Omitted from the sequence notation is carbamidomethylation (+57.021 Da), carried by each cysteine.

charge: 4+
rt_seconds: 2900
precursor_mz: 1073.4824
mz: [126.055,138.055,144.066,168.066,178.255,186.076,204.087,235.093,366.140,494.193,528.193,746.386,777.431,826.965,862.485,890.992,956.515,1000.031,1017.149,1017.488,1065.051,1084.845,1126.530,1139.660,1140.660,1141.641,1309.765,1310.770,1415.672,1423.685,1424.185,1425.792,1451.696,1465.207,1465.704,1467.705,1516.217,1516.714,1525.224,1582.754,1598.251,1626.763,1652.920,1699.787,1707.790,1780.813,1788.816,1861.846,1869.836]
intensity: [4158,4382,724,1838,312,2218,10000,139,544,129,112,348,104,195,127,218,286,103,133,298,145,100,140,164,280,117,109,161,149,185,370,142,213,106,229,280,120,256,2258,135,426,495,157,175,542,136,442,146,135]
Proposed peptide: no reliable match
Precursor neutral mass: 4289.900 Da

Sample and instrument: Organism(s): Homo sapiens. Sample details: material: cell lysate affinity pull-down; extract: anti-HA pull-down. Proteolysis was carried out with Glu-C. For these measurements the instrument was Orbitrap Fusion Lumos and fragmentation was done by HCD.